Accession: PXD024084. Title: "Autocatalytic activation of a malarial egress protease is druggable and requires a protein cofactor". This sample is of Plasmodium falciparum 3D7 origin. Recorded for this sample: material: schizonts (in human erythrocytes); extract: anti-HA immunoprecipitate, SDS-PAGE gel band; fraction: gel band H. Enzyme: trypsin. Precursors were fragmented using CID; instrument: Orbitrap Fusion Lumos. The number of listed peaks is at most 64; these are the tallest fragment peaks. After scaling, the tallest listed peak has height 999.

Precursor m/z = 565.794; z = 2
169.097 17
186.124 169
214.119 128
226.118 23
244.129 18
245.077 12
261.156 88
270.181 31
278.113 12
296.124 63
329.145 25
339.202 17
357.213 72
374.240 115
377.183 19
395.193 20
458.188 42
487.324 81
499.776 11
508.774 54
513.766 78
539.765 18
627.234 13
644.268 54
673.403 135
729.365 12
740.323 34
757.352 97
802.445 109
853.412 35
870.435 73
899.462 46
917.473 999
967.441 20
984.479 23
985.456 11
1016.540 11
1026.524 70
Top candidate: NVDEWILNK (prob. 0.99)
Calculated monoisotopic mass: 1129.5768 Da; Matched intensity: 85%; Bonds covered: 8 of 8; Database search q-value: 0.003; Species: Plasmodium falciparum
What each peak is:
m/z 186.124: a2
m/z 214.119: b2
m/z 244.129: y2-NH3
m/z 245.077: int(DE)
m/z 261.156: y2
m/z 329.145: b3
m/z 357.213: y3-NH3
m/z 374.240: y3
m/z 458.188: b4
m/z 487.324: y4
m/z 508.774: y8++
m/z 644.268: b5
m/z 673.403: y5
m/z 740.323: b6-NH3
m/z 757.352: b6
m/z 802.445: y6
m/z 853.412: b7-NH3
m/z 870.435: b7
m/z 899.462: y7-H2O
m/z 917.473: y7
m/z 984.479: b8
m/z 1016.540: y8